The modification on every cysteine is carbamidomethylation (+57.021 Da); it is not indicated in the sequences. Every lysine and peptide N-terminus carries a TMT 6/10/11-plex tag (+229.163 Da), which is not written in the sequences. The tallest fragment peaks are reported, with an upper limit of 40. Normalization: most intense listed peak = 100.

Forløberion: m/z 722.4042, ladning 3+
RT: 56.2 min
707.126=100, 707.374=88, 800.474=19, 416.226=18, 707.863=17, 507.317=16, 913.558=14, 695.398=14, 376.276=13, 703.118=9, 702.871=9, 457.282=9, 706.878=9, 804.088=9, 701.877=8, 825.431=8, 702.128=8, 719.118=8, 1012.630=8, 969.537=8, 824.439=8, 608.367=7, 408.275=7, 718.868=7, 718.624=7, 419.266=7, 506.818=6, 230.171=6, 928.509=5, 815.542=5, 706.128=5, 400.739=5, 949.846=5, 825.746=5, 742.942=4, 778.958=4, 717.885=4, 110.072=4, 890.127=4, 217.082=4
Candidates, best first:
#1 LLSQELVSELESTMK | 0.90
Precursor error: -7.3 ppm | Explained intensity: 21% | Cleavages seen: 8 of 14 | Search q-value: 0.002 | From protein: GRIP and coiled-coil domain-containing protein 2 (Gcc2, D3ZZL9) | Location: 542-556 | Measured neutral mass: 2164.191 Da | Residues whose order the peaks leave open: L1-E5, S8-L10
Annotation: b5 (800.474) | y2 (507.317) | b6 (913.558) | y4 (695.398) | y1 (376.276) | b7 (1012.630) | y5 (824.439) | y3 (608.367) | tag ion (230.171)

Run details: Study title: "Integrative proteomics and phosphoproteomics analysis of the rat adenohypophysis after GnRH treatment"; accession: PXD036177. Organism(s): Rattus norvegicus. Sample conditions: material: adenohypophysis; multiplexed conditions: negative control and GnRH (gonadorelin) treated. Enzyme: trypsin. Instrument: Q Exactive HF (fragmentation by HCD).